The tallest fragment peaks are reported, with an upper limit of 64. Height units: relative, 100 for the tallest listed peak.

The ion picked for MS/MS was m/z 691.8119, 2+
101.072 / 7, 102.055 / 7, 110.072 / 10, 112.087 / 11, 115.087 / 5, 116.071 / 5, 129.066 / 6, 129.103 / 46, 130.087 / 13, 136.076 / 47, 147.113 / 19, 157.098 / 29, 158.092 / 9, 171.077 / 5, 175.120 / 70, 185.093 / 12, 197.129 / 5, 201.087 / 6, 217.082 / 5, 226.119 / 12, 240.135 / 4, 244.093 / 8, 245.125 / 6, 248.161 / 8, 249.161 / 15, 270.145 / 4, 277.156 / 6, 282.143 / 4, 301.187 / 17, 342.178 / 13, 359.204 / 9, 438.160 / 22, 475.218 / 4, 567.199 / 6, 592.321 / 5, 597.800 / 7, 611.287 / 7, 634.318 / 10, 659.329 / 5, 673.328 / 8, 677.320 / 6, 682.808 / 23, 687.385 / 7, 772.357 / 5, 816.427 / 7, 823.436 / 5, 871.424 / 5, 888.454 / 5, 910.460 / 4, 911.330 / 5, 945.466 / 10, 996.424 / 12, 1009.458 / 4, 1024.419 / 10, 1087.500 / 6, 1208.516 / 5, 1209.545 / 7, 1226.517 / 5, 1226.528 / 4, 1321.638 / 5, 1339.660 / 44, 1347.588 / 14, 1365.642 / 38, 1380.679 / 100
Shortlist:
1) VGGSDEEASGIPSR with a sodium ion in place of a proton (+21.982 Da) (unlocalised) 90%
Taxon: Homo sapiens
Observed mass: 1381.609 Da
Matched peaks:
175.120  y1
359.204  y3
687.385  y7
816.427  y8
945.466  y9
1226.528  y12
157.098  b2
438.160  b5
567.199  b6
911.330  b10
1024.419  b11
1208.516  b13
158.092  y1-NH3
245.125  y2-NH3
342.178  y3-NH3
129.103  a2
996.424  a11
682.808  p-H2O²⁺
102.055  immonium E
112.087  immonium R-NH3

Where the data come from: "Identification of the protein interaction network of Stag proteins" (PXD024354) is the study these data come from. The sample derives from Homo sapiens. The study maps chromatin-bound STAG1 (SA1) interaction partners in HCT116 cells with and without acute auxin-induced RAD21 (cohesin) degradation. SA1 immunoprecipitations from untreated, auxin-treated, control siRNA and SA1 siRNA cells, plus IgG mock pulldowns, were compared by label-free quantification in three biological replicates. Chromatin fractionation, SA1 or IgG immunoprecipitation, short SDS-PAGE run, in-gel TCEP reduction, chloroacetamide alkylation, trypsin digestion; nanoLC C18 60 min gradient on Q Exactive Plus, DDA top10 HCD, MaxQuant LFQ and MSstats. Conditions of this sample: strain: HCT116 RAD21-mAID-mClover OsTIR1; material: chromatin-bound protein immunoprecipitate. Digestion protease: trypsin. Where isotope peaks gave a fragment's charge, it was converted to its singly charged m/z.